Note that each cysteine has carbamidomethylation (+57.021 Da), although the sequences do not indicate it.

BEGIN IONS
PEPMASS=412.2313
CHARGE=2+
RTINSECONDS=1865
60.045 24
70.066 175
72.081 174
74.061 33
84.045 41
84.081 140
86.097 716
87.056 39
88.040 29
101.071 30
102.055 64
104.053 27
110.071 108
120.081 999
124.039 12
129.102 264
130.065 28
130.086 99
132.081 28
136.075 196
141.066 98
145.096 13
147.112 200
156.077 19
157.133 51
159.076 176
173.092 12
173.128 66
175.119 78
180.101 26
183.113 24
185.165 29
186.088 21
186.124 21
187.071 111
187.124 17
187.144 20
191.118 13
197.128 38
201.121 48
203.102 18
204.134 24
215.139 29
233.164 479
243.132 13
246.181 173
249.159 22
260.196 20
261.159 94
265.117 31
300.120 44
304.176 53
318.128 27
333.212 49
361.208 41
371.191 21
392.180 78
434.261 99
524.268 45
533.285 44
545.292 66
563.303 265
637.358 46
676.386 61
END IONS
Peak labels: 60.05 -> immonium S | 72.08 -> immonium V | 74.06 -> immonium T | 84.05 -> immonium E-H2O | 84.08 -> immonium K-NH3 | 86.10 -> immonium L/I | 102.06 -> immonium E | 120.08 -> immonium F | 129.10 -> y1-H2O | 130.09 -> y1-NH3 | 147.11 -> y1 | 215.14 -> int. LE-CO | 233.16 -> a2 | 243.13 -> int. LE | 246.18 -> y2 | 261.16 -> b2 | 300.12 -> int. ETS-H2O | 318.13 -> int. ETS | 333.21 -> y3 | 434.26 -> y4 | 545.29 -> y5-H2O | 563.30 -> y5 | 676.39 -> y6
Assignment: FLETSVK (confident, 99%)
Mods: none
Error: -0.8 ppm
Explained intensity: 68%
Bonds covered: 6 of 6
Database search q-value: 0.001
Residues whose order the peaks leave open: none

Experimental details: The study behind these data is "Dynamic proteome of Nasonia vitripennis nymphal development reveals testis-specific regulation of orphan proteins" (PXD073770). Sample: Nasonia vitripennis. Enzyme used for proteolysis: trypsin. The peptides were measured on Q Exactive HF.